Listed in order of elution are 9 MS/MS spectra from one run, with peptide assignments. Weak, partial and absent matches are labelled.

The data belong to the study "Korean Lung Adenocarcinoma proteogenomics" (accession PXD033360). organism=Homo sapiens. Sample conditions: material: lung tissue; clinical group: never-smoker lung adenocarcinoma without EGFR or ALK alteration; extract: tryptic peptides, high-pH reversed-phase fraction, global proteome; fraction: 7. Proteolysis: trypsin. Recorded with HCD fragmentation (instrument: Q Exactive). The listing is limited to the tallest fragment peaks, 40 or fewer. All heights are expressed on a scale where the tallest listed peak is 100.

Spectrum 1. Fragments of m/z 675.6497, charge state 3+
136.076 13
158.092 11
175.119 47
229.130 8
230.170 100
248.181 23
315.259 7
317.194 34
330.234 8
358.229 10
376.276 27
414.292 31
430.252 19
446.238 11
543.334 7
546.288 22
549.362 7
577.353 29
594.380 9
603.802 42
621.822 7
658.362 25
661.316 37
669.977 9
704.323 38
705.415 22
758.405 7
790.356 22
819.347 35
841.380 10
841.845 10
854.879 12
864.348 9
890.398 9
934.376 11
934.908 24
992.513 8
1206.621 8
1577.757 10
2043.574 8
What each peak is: 175.119 [y1 +R]; 317.194 [y3 +AA]; 446.238 [y4 +E]; 704.323 [y6 +EE]; 819.347 [y7 +D]; 934.376 [y8 +D]; 841.845 [y14++]; 414.292 [b2 +[TMT6plex]-IA]; 577.353 [b3 +Y]; 705.415 [b4 +Q]; 546.288 [b7++ +RN[Deamidated]D]; 603.802 [b8++ +D]; 661.316 [b9++ +D]; 790.356 [b11++ +EE]; 854.879 [b12++ +E]; 890.398 [b13++ +A]; 158.092 [y1-NH3]; 229.130 [y2-NH3]; 315.259 [a1]; 549.362 [a3]; 669.977 [parent-NH3+++]; 136.076 [immonium Y]; 230.170 [whole tag]
Plausible peptides:
- [TMT6plex]-IAYQRN[Deamidated]DDDEEEAAR (strong)

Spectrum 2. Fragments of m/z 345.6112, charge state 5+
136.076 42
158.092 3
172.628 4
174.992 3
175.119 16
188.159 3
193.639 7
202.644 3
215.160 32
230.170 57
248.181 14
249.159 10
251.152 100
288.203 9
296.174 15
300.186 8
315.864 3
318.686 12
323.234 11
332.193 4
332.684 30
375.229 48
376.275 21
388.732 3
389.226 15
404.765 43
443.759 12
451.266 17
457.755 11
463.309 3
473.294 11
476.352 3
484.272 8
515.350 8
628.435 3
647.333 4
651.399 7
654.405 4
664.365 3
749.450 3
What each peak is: 376.275 [y1 +K[TMT6plex]]; 323.234 [y3++ +IR]; 404.765 [y4++ +Y]; 473.294 [y5++ +H]; 315.864 [y5+++]; 193.639 [b1++ +[TMT6plex]-R]; 251.152 [b2++ +D]; 664.365 [b3 +Y]; 332.684 [b3++]; 389.226 [b4++ +L]; 457.755 [b5++ +H]; 515.350 [y2-NH3]; 628.435 [y3-NH3]; 484.272 [b2-NH3]; 647.333 [b3-NH3]; 136.076 [immonium Y]; 230.170 [whole tag]
Plausible peptides:
- [TMT6plex]-RDYLHYIRK[TMT6plex] isolated at M+2 (very strong)

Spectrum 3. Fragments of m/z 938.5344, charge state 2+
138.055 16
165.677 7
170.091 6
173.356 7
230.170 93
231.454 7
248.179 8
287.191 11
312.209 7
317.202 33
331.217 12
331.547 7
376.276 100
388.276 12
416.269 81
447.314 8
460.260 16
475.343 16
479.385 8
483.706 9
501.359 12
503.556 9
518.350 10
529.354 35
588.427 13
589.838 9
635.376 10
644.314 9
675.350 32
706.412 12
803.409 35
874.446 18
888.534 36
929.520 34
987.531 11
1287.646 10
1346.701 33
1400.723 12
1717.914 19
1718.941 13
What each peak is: 376.276 [y1 +K[TMT6plex]]; 475.343 [y2 +V]; 588.427 [y3 +L]; 888.534 [y6 +GNE]; 331.217 [b1 +[TMT6plex]-T]; 460.260 [b2 +E]; 675.350 [b5 +SGA]; 803.409 [b6 +Q]; 874.446 [b7 +A]; 987.531 [b8 +L]; 1287.646 [b11 +GNE]; 1400.723 [b12 +L]; 929.520 [parent-NH3++]; 230.170 [whole tag]
Plausible peptides:
- [TMT6plex]-TESGAQALGNELVK[TMT6plex] isolated at M+1 (very strong)

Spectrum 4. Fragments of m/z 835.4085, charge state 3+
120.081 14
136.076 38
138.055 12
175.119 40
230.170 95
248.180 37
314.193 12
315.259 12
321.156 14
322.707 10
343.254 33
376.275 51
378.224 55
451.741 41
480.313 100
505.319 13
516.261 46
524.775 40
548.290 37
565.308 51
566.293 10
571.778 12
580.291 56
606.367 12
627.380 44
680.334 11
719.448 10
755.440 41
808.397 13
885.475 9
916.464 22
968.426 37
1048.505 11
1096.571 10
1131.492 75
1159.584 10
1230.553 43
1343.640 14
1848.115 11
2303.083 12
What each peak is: 175.119 [y1 +R]; 565.308 [y4 +QVY]; 680.334 [y5 +D]; 808.397 [y6 +Q]; 968.426 [y7 +C[Carbamidomethyl]]; 1131.492 [y8 +Y]; 1230.553 [y9 +V]; 1343.640 [y10 +I]; 343.254 [b1 +[TMT6plex]-L]; 480.313 [b2 +H]; 627.380 [b3 +F]; 314.193 [b3++]; 755.440 [b4 +Q]; 378.224 [b4++]; 451.741 [b5++ +M[Oxidation]]; 516.261 [b6++ +E]; 1159.584 [b7 +Q]; 580.291 [b7++]; 321.156 [y2-NH3]; 571.778 [b7-NH3++]; 315.259 [a1]; 120.081 [immonium F]; 136.076 [immonium Y]; 230.170 [whole tag]
Plausible peptides:
- [TMT6plex]-LHFQM[Oxidation]EQIVYC[Carbamidomethyl]QDQVYR isolated at M+2 (very strong)

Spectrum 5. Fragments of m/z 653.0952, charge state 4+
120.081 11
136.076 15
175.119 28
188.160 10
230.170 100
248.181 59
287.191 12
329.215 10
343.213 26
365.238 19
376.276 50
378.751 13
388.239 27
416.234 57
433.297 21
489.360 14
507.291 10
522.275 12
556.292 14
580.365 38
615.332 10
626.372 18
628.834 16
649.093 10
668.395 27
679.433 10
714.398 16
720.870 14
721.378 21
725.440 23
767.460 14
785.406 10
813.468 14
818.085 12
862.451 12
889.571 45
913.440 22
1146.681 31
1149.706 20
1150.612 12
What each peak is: 175.119 [y1 +R]; 287.191 [b1 +[TMT6plex]-G]; 343.213 [b4++ +RLE]; 628.834 [b9++]; 668.395 [b4-NH3]; 767.460 [b5-NH3]; 136.076 [immonium Y]; 230.170 [whole tag]
Plausible peptides:
- [TMT6plex]-GRLEVPC[Carbamidomethyl]QSLEAYAELC[Carbamidomethyl]RAR isolated at M+2 (moderate)

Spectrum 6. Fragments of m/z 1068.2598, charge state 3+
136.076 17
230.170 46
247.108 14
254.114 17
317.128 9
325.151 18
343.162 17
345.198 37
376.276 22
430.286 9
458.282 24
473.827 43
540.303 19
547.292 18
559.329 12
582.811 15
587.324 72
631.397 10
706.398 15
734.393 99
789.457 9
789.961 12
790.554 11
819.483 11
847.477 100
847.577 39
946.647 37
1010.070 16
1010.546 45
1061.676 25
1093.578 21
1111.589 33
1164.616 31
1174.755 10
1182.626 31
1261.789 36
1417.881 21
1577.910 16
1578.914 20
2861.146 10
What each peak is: 376.276 [y1 +K[TMT6plex]]; 790.554 [y3 +GK[TMT6plex]]; 847.577 [y4 +G]; 946.647 [y5 +V]; 473.827 [y5++]; 1061.676 [y6 +D]; 1174.755 [y7 +L]; 1261.789 [y8 +S]; 631.397 [y8++]; 1417.881 [y10 +GV]; 1577.910 [y11 +C[Carbamidomethyl]]; 789.457 [y11++]; 1010.070 [y16++]; 345.198 [b1 +[TMT6plex]-D]; 458.282 [b2 +I]; 587.324 [b3 +E]; 734.393 [b4 +F]; 847.477 [b5 +I]; 1010.546 [b6 +Y]; 1111.589 [b7 +T]; 1182.626 [b8 +A]; 1093.578 [b7-H2O]; 1164.616 [b8-H2O]; 430.286 [a2]; 559.329 [a3]; 706.398 [a4]; 819.483 [a5]; 317.128 [int VC[Carbamidomethyl]G]; 343.162 [int APSS]; 136.076 [immonium Y]; 230.170 [whole tag]; 789.961 [y11++ M+1]; 1578.914 [y11 M+1]
Plausible peptides:
- [TMT6plex]-DIEFIYTAPSSAVC[Carbamidomethyl]GVSLDVGGK[TMT6plex]K[TMT6plex] isolated at M+2 (very strong)

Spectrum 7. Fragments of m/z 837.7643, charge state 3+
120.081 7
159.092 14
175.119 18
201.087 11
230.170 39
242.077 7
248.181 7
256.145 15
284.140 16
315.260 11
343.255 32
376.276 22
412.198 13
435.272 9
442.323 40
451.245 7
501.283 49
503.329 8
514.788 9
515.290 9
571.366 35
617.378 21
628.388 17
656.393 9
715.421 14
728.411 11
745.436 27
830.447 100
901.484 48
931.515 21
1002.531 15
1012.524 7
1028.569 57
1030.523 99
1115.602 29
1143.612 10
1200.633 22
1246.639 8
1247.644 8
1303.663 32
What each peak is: 175.119 [y1 +R]; 435.272 [y3 +LF]; 343.255 [b1 +[TMT6plex]-I]; 442.323 [b2 +V]; 571.366 [b3 +E]; 628.388 [b4 +G]; 715.421 [b5 +S]; 830.447 [b6 +D]; 901.484 [b7 +A]; 1030.523 [b8 +E]; 1143.612 [b9 +I]; 1200.633 [b10 +G]; 1246.639 [y10-CH4SO]; 1303.663 [y11-CH4SO]; 1012.524 [b8-H2O]; 315.260 [a1]; 1002.531 [a8]; 201.087 [int AE]; 256.145 [int PW-CO]; 284.140 [int PW]; 412.198 [int PWQ]; 120.081 [immonium F]; 159.092 [immonium W]; 230.170 [whole tag]; 1247.644 [y10-CH4SO M+1]
Plausible peptides:
- [TMT6plex]-IVEGSDAEIGM[Oxidation]SPWQVMLFR isolated at M+1 (weak)
- [TMT6plex]-IVEGSDAEIGMSPWQVM[Oxidation]LFR isolated at M+1 (weak)
Same sequence; the site is what is uncertain.

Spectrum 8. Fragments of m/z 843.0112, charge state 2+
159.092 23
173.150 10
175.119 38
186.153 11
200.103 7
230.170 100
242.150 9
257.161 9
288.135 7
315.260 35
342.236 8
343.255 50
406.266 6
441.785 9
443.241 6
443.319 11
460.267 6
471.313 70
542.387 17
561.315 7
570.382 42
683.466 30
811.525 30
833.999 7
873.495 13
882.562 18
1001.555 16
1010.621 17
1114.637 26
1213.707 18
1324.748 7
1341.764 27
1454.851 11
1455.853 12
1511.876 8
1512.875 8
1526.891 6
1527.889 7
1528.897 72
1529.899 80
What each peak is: 175.119 [y1 +R]; 460.267 [y3 +WV]; 561.315 [y4 +T]; 873.495 [y7 +AQL]; 1001.555 [y8 +Q]; 1114.637 [y9 +L]; 1213.707 [y10 +V]; 1341.764 [y11 +Q]; 343.255 [b1 +[TMT6plex]-L]; 471.313 [b2 +Q]; 570.382 [b3 +V]; 683.466 [b4 +L]; 811.525 [b5 +Q]; 882.562 [b6 +A]; 1010.621 [b7 +Q]; 257.161 [y2-NH3]; 443.241 [y3-NH3]; 1324.748 [y11-NH3]; 315.260 [a1]; 443.319 [a2]; 542.387 [a3]; 833.999 [parent-NH3++]; 200.103 [int QA]; 242.150 [int LQ]; 288.135 [int TW]; 159.092 [immonium W]; 230.170 [whole tag]
Plausible peptides:
- [TMT6plex]-LQVLQAQLTWVR isolated at M+1 (very strong)

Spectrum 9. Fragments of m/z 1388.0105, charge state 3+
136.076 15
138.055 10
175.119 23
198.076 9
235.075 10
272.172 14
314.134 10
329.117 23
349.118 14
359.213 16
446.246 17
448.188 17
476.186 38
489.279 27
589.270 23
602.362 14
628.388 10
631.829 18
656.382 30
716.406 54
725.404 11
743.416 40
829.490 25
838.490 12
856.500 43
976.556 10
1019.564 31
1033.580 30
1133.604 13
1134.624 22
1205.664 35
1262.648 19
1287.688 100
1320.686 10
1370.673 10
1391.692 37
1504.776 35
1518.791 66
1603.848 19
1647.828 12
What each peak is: 175.119 [y1 +R]; 489.279 [y4 +NSL]; 602.362 [y5 +I]; 716.406 [y6 +N]; 829.490 [y7 +I]; 976.556 [y8 +F]; 1033.580 [y9 +G]; 1134.624 [y10 +T]; 1205.664 [y11 +A]; 1320.686 [y12 +D]; 1518.791 [y14 +PT]; 1647.828 [y15 +E]; 359.213 [b1 +[TMT6plex]-E]; 446.246 [b2 +S]; 656.382 [b4 +PL]; 743.416 [b5 +S]; 856.500 [b6 +L]; 1019.564 [b7 +Y]; 1133.604 [b8 +N]; 1262.648 [b9 +E]; 1391.692 [b10 +E]; 1504.776 [b11 +L]; 1603.848 [b12 +V]; 725.404 [b5-H2O]; 838.490 [b6-H2O]; 628.388 [a4]; 235.075 [int SM[Oxidation]]; 314.134 [int PTD]; 349.118 [int SM[Oxidation]N]; 448.188 [int VSM[Oxidation]N]; 136.076 [immonium Y]
Plausible peptides:
- [TMT6plex]-ESPLSLYNEELVSM[Oxidation]NVQGDYEPTDATGFININSLR isolated at M+1 (strong)